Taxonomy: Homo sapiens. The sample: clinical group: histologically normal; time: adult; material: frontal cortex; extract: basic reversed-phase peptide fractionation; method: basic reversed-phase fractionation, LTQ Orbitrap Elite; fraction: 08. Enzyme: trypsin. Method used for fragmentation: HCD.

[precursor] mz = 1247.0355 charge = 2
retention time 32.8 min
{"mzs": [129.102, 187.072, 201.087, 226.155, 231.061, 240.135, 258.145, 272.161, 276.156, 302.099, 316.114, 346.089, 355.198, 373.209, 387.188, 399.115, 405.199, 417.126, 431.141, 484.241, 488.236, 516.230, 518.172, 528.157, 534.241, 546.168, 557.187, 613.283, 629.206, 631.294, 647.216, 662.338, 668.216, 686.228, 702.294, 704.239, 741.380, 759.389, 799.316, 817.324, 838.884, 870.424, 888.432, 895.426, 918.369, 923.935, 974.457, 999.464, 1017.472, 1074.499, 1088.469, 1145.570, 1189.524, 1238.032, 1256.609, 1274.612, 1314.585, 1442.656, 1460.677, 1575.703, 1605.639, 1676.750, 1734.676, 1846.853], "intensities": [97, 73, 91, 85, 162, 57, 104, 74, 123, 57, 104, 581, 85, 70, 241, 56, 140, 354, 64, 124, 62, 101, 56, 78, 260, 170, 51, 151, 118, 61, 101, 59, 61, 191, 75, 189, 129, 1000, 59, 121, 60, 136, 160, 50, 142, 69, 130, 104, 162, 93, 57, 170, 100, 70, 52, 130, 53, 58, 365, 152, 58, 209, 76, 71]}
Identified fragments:
  759.389 y6
  346.089 b3
  1460.677 y12
  417.126 b4
  534.241 y4
  387.188 y3-H2O
  1676.750 y14
  686.228 b7-H2O
  704.239 b7
  546.168 b5
  1145.570 y9
  1017.472 y8
  231.061 b2
  888.432 y7
  1575.703 y13
  613.283 internal PKEEE
  918.369 b9
  405.199 y3
  870.424 y7-H2O
  974.457 y17++
  1274.612 y10
  741.380 y6-H2O
  484.241 internal KEEP
  276.156 y2
  817.324 b8
  629.206 b6-H2O
  258.145 y2-H2O
  999.464 y8-H2O
  316.114 internal DAE
  516.230 y4-H2O
  647.216 b6
  1189.524 y21++
  129.102 y1-H2O
  1074.499 y19++
  201.087 internal AE
  226.155 internal PK
  355.198 internal EPK
  528.157 b5-H2O
  1734.676 b16
  272.161 internal TGL
  187.072 internal DA
  1846.853 y16
  373.209 internal TGLT
  1238.032 precursor-H2O++
  923.935 y16++
  431.141 internal DDAE
  838.884 y14++
  799.316 b8-H2O
  662.338 y5
  1442.656 y12-H2O
  1605.639 b15
  302.099 internal DDA
  399.115 b4-H2O
  518.172 a5
  1256.609 y10-H2O
  895.426 y15++
Rank 1: DDDAETGLTDGEEKEEPKEEEK, 99%
Modifications: none; Chemical formula: C100H157N25O49; Monoisotopic mass: 2492.0562 Da; Precursor mass error: +0.1 ppm; Share of listed intensity explained: 94%; Source protein: Synaptotagmin-1 (SYT1, P21579); Taxon: Homo sapiens; Measured neutral mass: 2492.056 Da